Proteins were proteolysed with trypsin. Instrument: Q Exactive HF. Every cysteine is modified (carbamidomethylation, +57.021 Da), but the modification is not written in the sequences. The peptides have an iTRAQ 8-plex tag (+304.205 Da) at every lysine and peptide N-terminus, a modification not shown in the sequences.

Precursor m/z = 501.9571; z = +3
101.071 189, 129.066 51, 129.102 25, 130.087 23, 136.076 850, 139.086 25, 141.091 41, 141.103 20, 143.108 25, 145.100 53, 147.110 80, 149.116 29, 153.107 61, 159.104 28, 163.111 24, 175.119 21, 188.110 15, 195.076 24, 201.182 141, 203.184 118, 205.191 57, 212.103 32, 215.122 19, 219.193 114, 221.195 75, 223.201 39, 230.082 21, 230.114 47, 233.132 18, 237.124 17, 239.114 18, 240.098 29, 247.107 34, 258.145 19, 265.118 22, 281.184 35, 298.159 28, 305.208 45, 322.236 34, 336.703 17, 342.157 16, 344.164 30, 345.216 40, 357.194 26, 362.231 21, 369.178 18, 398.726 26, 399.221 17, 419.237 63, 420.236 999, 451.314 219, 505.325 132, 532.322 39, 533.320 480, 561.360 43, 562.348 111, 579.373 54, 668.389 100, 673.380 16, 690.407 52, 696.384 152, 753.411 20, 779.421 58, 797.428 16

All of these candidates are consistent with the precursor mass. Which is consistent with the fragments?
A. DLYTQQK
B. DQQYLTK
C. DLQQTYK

Answer: A, DLYTQQK. Matches (b and y ions) = 6 for A, 2 for B and 3 for C.

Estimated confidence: secure, 99%
Peak assignments: 101.07 immonium Q; 136.08 immonium Y; 212.10 internal TQ-H2O; 230.11 internal TQ; 247.11 internal YT-H2O; 265.12 internal YT; 305.21 cleaved tag; 420.24 b1+; 451.31 y1+; 505.33 a2+; 533.32 b2+; 561.36 y2-H2O+; 562.35 y2-NH3+; 579.37 y2+; 668.39 a3+; 690.41 y3-NH3+; 696.38 b3+; 779.42 b4-H2O+; 797.43 b4+